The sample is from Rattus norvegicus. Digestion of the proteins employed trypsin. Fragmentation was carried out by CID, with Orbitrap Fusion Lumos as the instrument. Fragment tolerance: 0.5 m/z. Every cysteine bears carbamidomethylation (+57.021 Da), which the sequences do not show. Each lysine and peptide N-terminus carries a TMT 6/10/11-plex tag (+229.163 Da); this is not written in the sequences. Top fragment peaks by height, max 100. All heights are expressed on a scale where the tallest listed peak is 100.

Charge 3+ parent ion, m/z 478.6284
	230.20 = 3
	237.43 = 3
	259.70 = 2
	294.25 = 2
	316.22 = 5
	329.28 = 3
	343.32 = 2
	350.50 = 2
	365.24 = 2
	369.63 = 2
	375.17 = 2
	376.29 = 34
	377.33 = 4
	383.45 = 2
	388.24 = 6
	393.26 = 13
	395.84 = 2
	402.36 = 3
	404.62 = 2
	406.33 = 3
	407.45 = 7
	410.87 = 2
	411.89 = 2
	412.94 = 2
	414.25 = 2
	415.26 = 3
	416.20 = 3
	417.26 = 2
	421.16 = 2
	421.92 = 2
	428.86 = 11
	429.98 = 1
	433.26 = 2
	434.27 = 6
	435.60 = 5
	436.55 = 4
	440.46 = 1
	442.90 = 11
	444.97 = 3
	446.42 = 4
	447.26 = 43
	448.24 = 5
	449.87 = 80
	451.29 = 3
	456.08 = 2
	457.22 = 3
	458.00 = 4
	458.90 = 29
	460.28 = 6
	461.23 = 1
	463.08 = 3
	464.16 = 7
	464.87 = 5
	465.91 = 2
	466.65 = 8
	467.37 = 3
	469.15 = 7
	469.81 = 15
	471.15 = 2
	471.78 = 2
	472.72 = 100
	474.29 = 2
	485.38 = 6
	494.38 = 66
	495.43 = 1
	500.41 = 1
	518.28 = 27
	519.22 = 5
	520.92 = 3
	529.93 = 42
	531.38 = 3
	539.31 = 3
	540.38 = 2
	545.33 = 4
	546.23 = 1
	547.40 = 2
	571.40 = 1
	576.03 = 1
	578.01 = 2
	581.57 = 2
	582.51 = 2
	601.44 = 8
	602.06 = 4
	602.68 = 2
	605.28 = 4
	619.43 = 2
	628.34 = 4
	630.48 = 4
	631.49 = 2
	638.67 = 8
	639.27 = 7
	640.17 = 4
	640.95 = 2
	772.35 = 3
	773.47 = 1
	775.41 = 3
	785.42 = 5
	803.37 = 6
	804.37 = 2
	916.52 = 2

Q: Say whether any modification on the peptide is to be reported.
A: None.

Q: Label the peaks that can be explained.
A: precursor-H2O³⁺ 472.72; b6-H2O²⁺ 449.87; b7²⁺ 494.38; y2 447.26; b8²⁺ 529.93; y1 376.29; b6²⁺ 458.90; y3 518.28; b5-H2O²⁺ 393.26; b5 803.37; y2 iso1 448.24; y3 iso1 519.22; y1 iso1 377.33; b3 605.28; b6 916.52; b5 iso1 804.37

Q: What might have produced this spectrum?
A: EVFPTLAAK
Estimated probability: 0.95

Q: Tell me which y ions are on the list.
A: y1, y2 and y3.

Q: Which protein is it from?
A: Programmed cell death 6-interacting protein (Pdcd6ip, Q9QZA2), residues 245 to 253.

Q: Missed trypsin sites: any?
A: Missed sites: 0.

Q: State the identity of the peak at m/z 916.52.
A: m/z 916.52, ion b6, the first 6 residues (EVFPTL), charge 1+.